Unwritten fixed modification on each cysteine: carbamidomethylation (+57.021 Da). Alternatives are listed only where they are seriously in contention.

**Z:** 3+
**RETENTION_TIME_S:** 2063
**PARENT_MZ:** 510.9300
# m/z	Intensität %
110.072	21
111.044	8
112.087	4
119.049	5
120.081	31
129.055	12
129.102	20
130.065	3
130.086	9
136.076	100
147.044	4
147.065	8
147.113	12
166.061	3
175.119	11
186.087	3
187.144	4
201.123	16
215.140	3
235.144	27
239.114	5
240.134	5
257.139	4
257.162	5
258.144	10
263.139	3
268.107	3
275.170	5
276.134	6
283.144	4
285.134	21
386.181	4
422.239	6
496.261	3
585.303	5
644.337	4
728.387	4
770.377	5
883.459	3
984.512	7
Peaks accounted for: 147.11 = y1 +K, 275.17 = y2 +Q, 422.24 = y3 +F, 585.30 = y4 +Y, 770.38 = y6 +GQ, 883.46 = y7 +L, 984.51 = y8 +T, 263.14 = b2 +YV, 129.10 = y1-H2O, 130.09 = y1-NH3, 257.16 = y2-H2O, 258.14 = y2-NH3, 235.14 = a2, 186.09 = int(GQ), 187.14 = int(TL-CO), 215.14 = int(TL), 239.11 = int(HT), 257.14 = int(FH-CO), 276.13 = int(FQ), 285.13 = int(FH), 386.18 = int(FHT), 110.07 = Imm-H, 120.08 = Imm-F, 136.08 = Imm-Y
Possible sequences:
1. YVFHTLGQYFQK 0.99
Formula: C75H103N17O18; Error: +1.0 ppm; Share of listed intensity explained: 77%; Cleavages seen: 8 of 11; From protein: Transmembrane glycoprotein NMB (GPNMB, Q14956); Location: 175-186; Species: Homo sapiens; Neutral mass: 1529.768 Da; Residues whose order the peaks leave open: Y1-V2, F3-H4, G7-Q8

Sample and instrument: The sample material stems from Homo sapiens. Conditions of this sample: material: lung tissue; clinical group: lung squamous cell carcinoma tumor; method: label-free LC-MS/MS, Q Exactive, basic reversed-phase fractionation; fraction: bRPLC fraction 11. Fragmented using HCD.